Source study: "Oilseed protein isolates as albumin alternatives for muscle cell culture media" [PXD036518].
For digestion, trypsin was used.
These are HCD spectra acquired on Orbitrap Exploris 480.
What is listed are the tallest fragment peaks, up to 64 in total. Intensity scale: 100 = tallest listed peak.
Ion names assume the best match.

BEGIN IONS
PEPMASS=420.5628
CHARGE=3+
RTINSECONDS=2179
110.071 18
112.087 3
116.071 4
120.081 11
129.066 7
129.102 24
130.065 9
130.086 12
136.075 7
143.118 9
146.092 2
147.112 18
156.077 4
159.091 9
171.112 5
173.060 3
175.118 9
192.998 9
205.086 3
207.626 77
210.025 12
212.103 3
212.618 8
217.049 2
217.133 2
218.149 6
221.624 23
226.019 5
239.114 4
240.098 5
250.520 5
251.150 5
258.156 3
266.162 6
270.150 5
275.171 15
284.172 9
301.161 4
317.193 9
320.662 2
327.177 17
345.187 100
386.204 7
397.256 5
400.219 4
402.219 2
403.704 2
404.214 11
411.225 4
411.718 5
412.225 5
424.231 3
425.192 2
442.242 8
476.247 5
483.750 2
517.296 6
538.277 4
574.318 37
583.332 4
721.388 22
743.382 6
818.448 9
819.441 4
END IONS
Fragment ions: {"112.087": "immonium R-NH3", "120.081": "immonium F", "129.066": "internal GA", "129.102": "y1-H2O", "130.086": "y1-NH3", "143.118": "internal GL-CO", "147.112": "y1", "171.112": "internal GL", "212.618": "b4-H2O²⁺", "218.149": "y2", "221.624": "b4²⁺", "258.156": "b2", "270.150": "b5²⁺", "275.171": "y3", "317.193": "a3", "327.177": "b3-H2O", "345.187": "b3", "386.204": "y4-H2O", "404.214": "y4", "424.231": "b4-H2O", "442.242": "b4", "517.296": "y5", "574.318": "y6", "721.388": "y7", "743.382": "b7"}
Candidate: RTSPPFGLEGAK
Confidence: 99%
Close rivals: none
Mods: none
Molecular formula: C56H90N16O17
Theoretical neutral mass: 1258.6670 Da
Explained intensity: 57%
Backbone bonds with an ion: 10 of 11
Precursor neutral mass: 1258.667 Da
Stretches of unproven order: R1-T2